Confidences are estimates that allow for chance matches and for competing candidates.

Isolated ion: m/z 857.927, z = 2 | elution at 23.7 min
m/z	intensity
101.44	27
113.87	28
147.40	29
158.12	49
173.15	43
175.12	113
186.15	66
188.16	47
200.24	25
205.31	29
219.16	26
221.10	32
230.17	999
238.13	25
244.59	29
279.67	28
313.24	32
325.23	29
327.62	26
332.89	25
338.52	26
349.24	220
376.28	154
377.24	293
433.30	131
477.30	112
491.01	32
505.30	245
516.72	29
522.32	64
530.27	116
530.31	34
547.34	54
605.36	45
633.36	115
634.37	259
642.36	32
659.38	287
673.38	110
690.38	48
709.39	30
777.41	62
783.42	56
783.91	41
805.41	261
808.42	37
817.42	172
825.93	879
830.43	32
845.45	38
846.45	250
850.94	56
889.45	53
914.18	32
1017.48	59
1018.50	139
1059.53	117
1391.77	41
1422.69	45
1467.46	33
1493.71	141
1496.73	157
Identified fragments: 376.28 = y1+ +K(tmt) | 433.30 = y2+ +G | 547.34 = y3+ +N | 634.37 = y4+ +S | 377.24 = b1+ +(tmt)-F | 505.30 = b2+ +Q | 633.36 = b3+ +Q | 690.38 = b4+ +G | 805.41 = b5+ +D | 530.31 = y3-NH3+ | 846.45 = y6-CH4SO+ | 1018.50 = y8-CH4SO+ | 1017.48 = b7-CH4SO+ | 349.24 = a1+ | 477.30 = a2+ | 605.36 = a3+ | 777.41 = a5+ | 825.93 = precursor-CH4SO++ | 230.17 = cleaved tag
Suggested sequence: (tmt)-FQQGDM(ox)ESNGK(tmt)
Probability correct: 99%
Other candidates: n/a
Modifications: a TMT 6/10/11-plex tag on the N-terminus, oxidation on M6 and a TMT 6/10/11-plex tag on K11; Bond coverage: 9 of 10; Protein's organism: Mus musculus; Residues the ladder does not order: M6-E7

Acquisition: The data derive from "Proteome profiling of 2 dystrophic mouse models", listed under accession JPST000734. Material from Mus musculus was analysed. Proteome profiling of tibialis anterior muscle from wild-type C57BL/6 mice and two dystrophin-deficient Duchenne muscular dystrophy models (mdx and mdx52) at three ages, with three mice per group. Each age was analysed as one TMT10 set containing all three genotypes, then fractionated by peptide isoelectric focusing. Conditions of this sample: strain: C57BL/6 background; material: tibialis anterior muscle; health: mixed: healthy and Duchenne muscular dystrophy models; time: 80 weeks of age; multiplexed genotypes: wild type, mdx, mdx52 (3 mice each); fraction: IEF fraction 41. Cleaved with trypsin. Fragmentation: HCD; instrument: Q Exactive.